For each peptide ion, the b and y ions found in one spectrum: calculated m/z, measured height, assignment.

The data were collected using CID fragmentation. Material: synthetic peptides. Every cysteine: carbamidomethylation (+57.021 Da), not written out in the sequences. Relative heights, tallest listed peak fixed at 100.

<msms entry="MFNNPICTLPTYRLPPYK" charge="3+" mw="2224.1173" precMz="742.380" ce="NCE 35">
<mz>252.64 279.12 393.16 504.28 507.20 519.29 567.82 604.25 617.37 624.36 674.88 717.34 754.90 773.47 804.89 811.44 859.97 861.43 877.37 909.96 916.99 936.53 974.01 978.42 1037.58 1040.01 1047.55 1091.50 1134.63</mz>
<intensity>1 7 4 4 10 2 20 5 2 7 20 5 8 1 2 10 100 29 1 2 32 2 87 2 1 7 22 3 4</intensity>
<ann>"y4++" "b2" "b3" "y4" "b4" "y8++" "y9++" "b5" "y5" "y10++" "y11++" "b6" "y12++" "y6" "b13++" "y13++" "y14++" "b14++" "b7" "b15++" "y15++" "y7" "y16++" "b8" "y8" "b17++" "y17++" "b9" "y9"</ann>
</msms>

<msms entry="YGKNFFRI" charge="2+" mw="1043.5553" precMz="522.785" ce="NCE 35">
<mz>221.09 288.20 348.70 349.19 412.74 435.27 441.25 457.24 463.23 582.34 610.30 696.38 757.37 824.48 881.50</mz>
<intensity>2 6 1 8 48 22 40 28 14 42 6 100 3 5 7</intensity>
<ann>"b2" "y2" "y5++" "b3" "y6++" "y3" "y7++" "b7++" "b4" "y4" "b5" "y5" "b6" "y6" "y7"</ann>
</msms>

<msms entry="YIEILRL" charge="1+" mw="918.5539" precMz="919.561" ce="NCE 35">
<mz>277.15 288.20 401.29 406.20 514.37 519.28 632.37 643.41 756.50 788.47</mz>
<intensity>12 4 21 46 83 40 16 13 8 100</intensity>
<ann>"b2" "y2" "y3" "b3" "y4" "b4" "b5" "y5" "y6" "b6"</ann>
</msms>

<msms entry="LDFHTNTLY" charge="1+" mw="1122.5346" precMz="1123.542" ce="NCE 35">
<mz>513.25 611.30 614.29 728.34 748.36 829.38 895.43 942.47 1010.46</mz>
<intensity>9 2 17 13 10 31 63 100 1</intensity>
<ann>"b4" "y5" "b5" "b6" "y6" "b7" "y7" "b8" "y8"</ann>
</msms>

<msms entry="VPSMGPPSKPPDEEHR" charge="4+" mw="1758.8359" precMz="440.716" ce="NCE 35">
<mz>190.76 197.13 221.11 284.16 285.64 293.80 312.18 391.68 397.86 415.20 430.21 449.22 472.22 492.90 504.25 521.91 547.76 554.26 569.28 570.26 596.29 644.82 660.32 673.33 738.85 782.34 879.40</mz>
<intensity>2 8 2 2 7 2 7 10 3 3 25 12 17 5 5 31 15 100 2 3 88 14 5 25 5 5 3</intensity>
<ann>"y4+++" "b2" "y3++" "b3" "y4++" "y7+++" "y2" "y6++" "y10+++" "b4" "y11+++" "y12+++" "b5" "y13+++" "y8++" "y14+++" "y9++" "y15+++" "b6" "y4" "y10++" "y11++" "b13++" "y12++" "y13++" "y6" "y7"</ann>
</msms>